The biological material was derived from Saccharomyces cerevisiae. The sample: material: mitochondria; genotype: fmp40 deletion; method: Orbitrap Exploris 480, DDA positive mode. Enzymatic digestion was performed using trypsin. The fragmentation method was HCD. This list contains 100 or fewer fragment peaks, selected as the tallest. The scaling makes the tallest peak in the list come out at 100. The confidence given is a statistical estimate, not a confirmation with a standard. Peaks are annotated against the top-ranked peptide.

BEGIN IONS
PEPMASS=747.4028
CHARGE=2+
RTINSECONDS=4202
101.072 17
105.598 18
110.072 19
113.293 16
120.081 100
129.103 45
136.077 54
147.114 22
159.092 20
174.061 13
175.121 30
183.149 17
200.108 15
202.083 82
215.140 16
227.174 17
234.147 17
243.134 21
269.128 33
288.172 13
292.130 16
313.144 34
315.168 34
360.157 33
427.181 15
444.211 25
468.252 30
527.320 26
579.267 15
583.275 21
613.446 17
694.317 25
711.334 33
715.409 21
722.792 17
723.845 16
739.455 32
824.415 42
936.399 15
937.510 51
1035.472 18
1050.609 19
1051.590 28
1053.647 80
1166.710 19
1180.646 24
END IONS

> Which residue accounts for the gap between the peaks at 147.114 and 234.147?
The spacing comes out at 87.033. That corresponds to serine (S), residue mass 87.032.

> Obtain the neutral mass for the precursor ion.
1492.791 Da. Working: subtract the proton mass 1.00728 from the m/z, then multiply by 2.

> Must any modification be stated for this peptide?
Nope.

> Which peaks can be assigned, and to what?
y1 +K (147.114) | y2 +S (234.147) | y4 +YA (468.252) | y5 +D (583.275) | y6 +Q (711.334) | y7 +I (824.415) | y8 +L (937.510) | b2 +SN (202.083) | b3 +I (315.168) | b4 +E (444.211) | y1-H2O (129.103) | y6-NH3 (694.317) | b4-NH3 (427.181) | imm. Q (101.072) | imm. Y (136.077)

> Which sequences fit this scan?
SNIELLIQDYASK
Conf.: near certain, 99%

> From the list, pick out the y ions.
y1, y2, y4, y5, y6, y7 and y8.

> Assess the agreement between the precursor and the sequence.
We calculate m/z 747.3959, so the error is +9.2 ppm.

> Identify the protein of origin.
[Pyruvate dehydrogenase (acetyl-transferring)] kinase 1, mitochondrial (PKP1, P40530), residues 39 to 51.